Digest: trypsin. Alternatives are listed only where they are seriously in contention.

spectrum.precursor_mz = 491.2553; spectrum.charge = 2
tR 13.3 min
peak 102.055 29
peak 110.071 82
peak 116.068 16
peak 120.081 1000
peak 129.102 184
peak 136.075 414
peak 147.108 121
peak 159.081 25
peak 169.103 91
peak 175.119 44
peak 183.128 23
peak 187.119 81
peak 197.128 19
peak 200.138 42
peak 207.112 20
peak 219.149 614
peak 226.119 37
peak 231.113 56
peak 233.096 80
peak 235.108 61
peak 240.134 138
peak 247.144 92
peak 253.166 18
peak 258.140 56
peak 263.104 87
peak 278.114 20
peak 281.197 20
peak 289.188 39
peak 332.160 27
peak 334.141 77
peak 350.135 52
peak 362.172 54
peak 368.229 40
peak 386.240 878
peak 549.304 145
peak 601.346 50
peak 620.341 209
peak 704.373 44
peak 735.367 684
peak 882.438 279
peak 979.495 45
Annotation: {"289.188": "y3", "386.240": "y4", "549.304": "y5", "620.341": "y6", "735.367": "y7", "882.438": "y8", "247.144": "b2", "362.172": "b3", "129.102": "y1-H2O", "200.138": "y2-H2O", "368.229": "y4-H2O", "219.149": "a2", "207.112": "internal AY-CO", "235.108": "internal AY", "240.134": "internal PAA", "263.104": "internal FD", "332.160": "internal AYP", "334.141": "internal FDA", "350.135": "internal DAY", "120.081": "imm(F)", "136.075": "imm(Y)"}
Rank 1: VFDAYPAAK (confidence 0.99)
Chemical formula: C47H68N10O13 | Theoretical neutral mass: 980.4967 Da | Error: -0.7 ppm | Intensity explained: 84% | Neutral mass: 980.496 Da | Residues the ladder does not order: A7-K9